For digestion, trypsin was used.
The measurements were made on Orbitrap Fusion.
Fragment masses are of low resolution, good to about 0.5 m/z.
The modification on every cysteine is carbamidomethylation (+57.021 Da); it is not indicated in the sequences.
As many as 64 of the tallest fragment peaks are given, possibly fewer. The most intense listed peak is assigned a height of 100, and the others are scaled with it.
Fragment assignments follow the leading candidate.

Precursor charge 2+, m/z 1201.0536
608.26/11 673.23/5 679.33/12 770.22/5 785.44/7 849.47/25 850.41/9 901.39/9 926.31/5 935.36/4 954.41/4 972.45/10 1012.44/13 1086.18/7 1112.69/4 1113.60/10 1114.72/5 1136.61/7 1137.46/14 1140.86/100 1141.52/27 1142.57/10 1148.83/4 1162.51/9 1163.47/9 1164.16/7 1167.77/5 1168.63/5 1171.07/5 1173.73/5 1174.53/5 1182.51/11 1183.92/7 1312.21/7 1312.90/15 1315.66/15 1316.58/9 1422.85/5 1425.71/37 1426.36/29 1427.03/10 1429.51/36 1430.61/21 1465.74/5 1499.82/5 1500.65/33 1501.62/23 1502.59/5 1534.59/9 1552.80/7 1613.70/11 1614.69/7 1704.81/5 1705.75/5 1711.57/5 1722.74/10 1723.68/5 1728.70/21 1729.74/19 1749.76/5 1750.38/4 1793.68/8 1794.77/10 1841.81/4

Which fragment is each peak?
608.26 y6, 679.33 y7 +A, 849.47 y9 +GL, 1012.44 y10 +Y, 1113.60 y11 +T, 1315.66 y13 +DS, 1429.51 y14 +N, 1500.65 y15 +A, 1613.70 y16 +L, 1728.70 y17 +D, 1841.81 y18 +I, 1086.18 y21^2 +EEA, 673.23 b6, 901.39 b8 +DL, 972.45 b9 +A, 1722.74 b16, 1793.68 b17 +A, 1182.51 y12-H2O, 1141.52 y22-H2O^2, 770.22 b7-H2O, 954.41 b9-H2O, 1534.59 b14-H2O, 1704.81 b16-H2O, 850.41 y9 isotope, 1114.72 y11 isotope, 1316.58 y13 isotope, 1430.61 y14 isotope, 1501.62 y15 isotope, 1614.69 y16 isotope, 1723.68 b16 isotope, 1729.74 y17 isotope, 1794.77 b17 isotope

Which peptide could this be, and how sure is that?
TEEEAIDLANDSTYGLAGAVM[Oxidation]SK (confidence 99%)